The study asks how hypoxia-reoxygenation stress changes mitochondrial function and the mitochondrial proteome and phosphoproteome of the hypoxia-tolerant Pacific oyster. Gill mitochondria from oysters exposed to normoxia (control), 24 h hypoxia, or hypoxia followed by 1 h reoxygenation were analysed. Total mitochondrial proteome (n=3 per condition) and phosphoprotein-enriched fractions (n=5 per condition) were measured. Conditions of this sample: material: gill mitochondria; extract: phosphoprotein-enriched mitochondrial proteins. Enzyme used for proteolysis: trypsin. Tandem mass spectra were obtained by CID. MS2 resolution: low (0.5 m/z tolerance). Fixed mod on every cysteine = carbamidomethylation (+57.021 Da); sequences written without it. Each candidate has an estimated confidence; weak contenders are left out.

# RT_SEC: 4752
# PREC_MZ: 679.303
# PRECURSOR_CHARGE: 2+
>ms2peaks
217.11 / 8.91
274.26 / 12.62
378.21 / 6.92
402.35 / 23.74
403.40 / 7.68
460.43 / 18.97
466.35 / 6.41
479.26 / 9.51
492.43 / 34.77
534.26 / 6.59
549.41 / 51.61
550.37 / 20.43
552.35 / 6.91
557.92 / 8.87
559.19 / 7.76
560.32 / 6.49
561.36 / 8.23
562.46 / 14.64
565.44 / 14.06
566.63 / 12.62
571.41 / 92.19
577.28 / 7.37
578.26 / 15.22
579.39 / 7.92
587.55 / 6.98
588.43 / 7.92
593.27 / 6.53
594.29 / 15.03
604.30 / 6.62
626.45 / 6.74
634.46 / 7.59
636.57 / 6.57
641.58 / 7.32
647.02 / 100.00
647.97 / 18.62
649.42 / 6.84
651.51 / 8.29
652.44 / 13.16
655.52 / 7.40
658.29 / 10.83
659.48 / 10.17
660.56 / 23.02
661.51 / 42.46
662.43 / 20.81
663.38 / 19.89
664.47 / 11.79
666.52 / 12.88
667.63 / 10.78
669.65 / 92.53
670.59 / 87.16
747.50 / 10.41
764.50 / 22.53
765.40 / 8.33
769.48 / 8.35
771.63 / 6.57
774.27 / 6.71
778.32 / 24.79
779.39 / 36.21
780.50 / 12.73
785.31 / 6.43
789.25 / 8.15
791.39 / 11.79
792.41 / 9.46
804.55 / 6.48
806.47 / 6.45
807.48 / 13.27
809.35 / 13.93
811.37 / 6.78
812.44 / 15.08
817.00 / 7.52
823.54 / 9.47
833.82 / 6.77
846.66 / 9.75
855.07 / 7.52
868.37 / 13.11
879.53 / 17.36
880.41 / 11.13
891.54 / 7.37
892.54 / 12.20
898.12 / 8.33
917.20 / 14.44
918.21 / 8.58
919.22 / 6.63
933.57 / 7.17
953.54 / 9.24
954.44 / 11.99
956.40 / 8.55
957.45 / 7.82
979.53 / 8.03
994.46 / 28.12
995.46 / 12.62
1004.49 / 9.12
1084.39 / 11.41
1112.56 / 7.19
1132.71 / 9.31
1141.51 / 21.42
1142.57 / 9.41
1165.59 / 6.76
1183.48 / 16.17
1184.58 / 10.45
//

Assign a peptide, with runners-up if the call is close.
{"SEFDDSQFQVR": "99%"}

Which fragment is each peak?
217.11 (b2), 274.26 (y2), 402.35 (y3), 403.40 (y3+i), 479.26 (b4), 549.41 (y4), 550.37 (y4+i), 571.41 (y9^2), 577.28 (b5-NH3), 594.29 (b5), 747.50 (y6-NH3), 764.50 (y6), 765.40 (y6+i), 791.39 (b7-H2O), 809.35 (b7), 879.53 (y7), 880.41 (y7+i), 956.40 (b8), 994.46 (y8), 995.46 (y8+i), 1141.51 (y9), 1142.57 (y9+i), 1165.59 (b10-H2O), 1183.48 (b10), 1184.58 (b10+i)

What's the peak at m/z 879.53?
The m/z 879.53 peak is y7, meaning the last 7 residues (DSQFQVR), charge 1+.

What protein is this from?
PX domain-containing protein (A0A8W8L105), residues 103 to 113.

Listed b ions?
b2, b4, b5, b7, b8 and b10.